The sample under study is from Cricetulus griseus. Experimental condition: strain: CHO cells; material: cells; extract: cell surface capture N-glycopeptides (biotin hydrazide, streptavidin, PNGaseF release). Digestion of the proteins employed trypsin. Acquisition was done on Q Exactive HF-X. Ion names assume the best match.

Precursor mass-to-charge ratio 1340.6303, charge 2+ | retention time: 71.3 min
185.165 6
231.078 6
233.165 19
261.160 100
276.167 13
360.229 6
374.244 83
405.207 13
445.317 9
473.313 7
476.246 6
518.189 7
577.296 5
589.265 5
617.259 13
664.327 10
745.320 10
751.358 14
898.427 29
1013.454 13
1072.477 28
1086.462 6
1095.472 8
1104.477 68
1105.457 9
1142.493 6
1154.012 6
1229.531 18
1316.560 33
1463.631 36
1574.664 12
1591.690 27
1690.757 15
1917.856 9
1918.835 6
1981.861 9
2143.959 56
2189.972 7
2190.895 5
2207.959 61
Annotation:
233.165  a(2)
261.160  b(2)
276.167  y(2)
360.229  internal FLV
374.244  b(3)
405.207  y(3)
445.317  a(4)
473.313  b(4)
476.246  y(4)
518.189  internal PEGSM[Oxidation]
577.296  y(5)
617.259  internal PEGSM[Oxidation]V
664.327  y(6)
751.358  y(7)
898.427  y(8)
1013.454  y(9)
1072.477  y(20)-CH4SO(2+)
1095.472  y(20)-H2O(2+)
1104.477  y(20)(2+)
1142.493  y(10)
1154.012  y(21)(2+)
1229.531  y(11)
1316.560  y(12)
1463.631  y(13)
1574.664  y(14)-NH3
1591.690  y(14)
1690.757  y(15)
1917.856  y(18)-CH4SO
1981.861  y(18)
2207.959  y(20)
Suggested sequence: LFLVPEGSM[Oxidation]VQFSSEN[Deamidated]FSSTAETR
ID confidence: 0.99
Competing matches: none in contention
PTMs: oxidation on M9 and deamidation on N16 | Molecular formula: C117H178N28O42S | Calculated monoisotopic mass: 2679.2374 Da | Precursor error: +3.2 ppm | Explained intensity: 85% | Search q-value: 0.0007 | Source protein: Transforming growth factor beta receptor type 3 (Tgfbr3, G3HEB6) | Location: 127-150 | Precursor neutral mass: 2679.246 Da